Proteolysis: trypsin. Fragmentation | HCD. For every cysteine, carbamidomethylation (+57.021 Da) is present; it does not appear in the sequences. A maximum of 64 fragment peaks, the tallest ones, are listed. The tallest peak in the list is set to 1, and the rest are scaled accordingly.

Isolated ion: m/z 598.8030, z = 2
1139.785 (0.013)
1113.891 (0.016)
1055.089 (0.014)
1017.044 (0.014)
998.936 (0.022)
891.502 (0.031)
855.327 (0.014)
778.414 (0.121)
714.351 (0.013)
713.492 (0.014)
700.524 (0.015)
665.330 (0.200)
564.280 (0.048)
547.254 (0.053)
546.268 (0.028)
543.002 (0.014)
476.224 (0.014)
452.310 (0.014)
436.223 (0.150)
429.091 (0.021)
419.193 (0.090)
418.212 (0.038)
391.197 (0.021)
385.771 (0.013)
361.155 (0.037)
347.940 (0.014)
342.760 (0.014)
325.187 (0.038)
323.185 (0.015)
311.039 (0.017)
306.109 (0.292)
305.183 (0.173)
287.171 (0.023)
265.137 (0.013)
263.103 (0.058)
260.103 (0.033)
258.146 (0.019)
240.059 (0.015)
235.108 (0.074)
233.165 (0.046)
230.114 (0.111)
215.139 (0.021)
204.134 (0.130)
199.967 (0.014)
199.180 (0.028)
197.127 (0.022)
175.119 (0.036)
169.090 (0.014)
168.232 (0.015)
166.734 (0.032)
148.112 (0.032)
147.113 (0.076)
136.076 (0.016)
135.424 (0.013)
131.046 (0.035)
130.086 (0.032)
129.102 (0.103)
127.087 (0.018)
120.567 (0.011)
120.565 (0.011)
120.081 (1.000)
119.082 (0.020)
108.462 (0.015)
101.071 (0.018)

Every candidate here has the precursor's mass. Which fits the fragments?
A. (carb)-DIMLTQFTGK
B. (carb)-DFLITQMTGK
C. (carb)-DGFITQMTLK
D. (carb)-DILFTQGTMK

Option B, (carb)-DFLITQMTGK.

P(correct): 0.99
Interpreted peaks: Imm-Q at 101.071 | Imm-F at 120.081 | y1-H2O at 129.102 | y1-NH3 at 130.086 | a1 at 131.046 | y1 at 147.113 | int IT-H2O at 197.127 | y2 at 204.134 | int IT at 215.139 | int TQ at 230.114 | y3-H2O at 287.171 | y3 at 305.183 | b2 at 306.109 | int TQM at 361.155 | a3 at 391.197 | y4-H2O at 418.212 | b3 at 419.193 | y4 at 436.223 | y5-H2O at 546.268 | y5-NH3 at 547.254 | y5 at 564.280 | y6 at 665.330 | y7 at 778.414 | y8 at 891.502